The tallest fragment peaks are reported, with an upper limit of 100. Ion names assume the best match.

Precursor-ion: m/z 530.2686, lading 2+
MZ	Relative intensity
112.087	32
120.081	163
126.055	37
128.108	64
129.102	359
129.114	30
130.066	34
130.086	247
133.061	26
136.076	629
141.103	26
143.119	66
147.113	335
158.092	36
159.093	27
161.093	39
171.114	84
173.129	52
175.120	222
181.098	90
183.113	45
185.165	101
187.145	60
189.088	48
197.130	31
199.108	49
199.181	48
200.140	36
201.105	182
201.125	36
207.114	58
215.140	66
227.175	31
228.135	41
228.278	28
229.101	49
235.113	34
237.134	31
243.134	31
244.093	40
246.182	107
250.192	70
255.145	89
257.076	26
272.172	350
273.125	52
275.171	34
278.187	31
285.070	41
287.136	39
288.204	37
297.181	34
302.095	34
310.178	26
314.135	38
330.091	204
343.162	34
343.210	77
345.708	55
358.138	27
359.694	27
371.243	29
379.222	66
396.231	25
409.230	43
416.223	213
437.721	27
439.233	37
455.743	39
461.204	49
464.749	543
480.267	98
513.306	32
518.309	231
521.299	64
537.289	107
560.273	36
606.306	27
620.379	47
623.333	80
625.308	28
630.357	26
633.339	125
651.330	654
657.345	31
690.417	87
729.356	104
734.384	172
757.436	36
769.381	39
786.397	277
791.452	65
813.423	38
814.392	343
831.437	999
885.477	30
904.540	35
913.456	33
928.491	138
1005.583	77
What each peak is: 175.120: y1, 272.172: y2, 371.243: y3, 518.309: y4, 633.339: y5, 734.384: y6, 831.437: y7, 416.223: y7 2+, 928.491: y8, 464.749: y8 2+, 229.101: b2, 158.092: y1-NH3, 255.145: y2-NH3, 813.423: y7-H2O, 455.743: y8-H2O 2+, 201.105: a2, 314.135: int(PTD), 461.204: int(PTDF), 560.273: int(PTDFV), 112.087: R-NH3 immonium, 120.081: F immonium, 129.114: R immonium
Candidates, best first:
1. MPPTDFVPR (confidence 99%)
PTMs: none
Molecular formula: C48H74N12O13S
Error: +0.7 ppm
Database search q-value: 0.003
Protein's organism: Bombyx mori
Measured neutral mass: 1058.523 Da

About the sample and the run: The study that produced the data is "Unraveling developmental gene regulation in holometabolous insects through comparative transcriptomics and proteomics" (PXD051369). The sample originates from Bombyx mori. Experimental condition: material: whole animal; time: pupa, day 3 post-pupation; stage: pupa. Proteins were proteolysed with trypsin. Fragmentation by HCD; spectra measured on Orbitrap Exploris 480.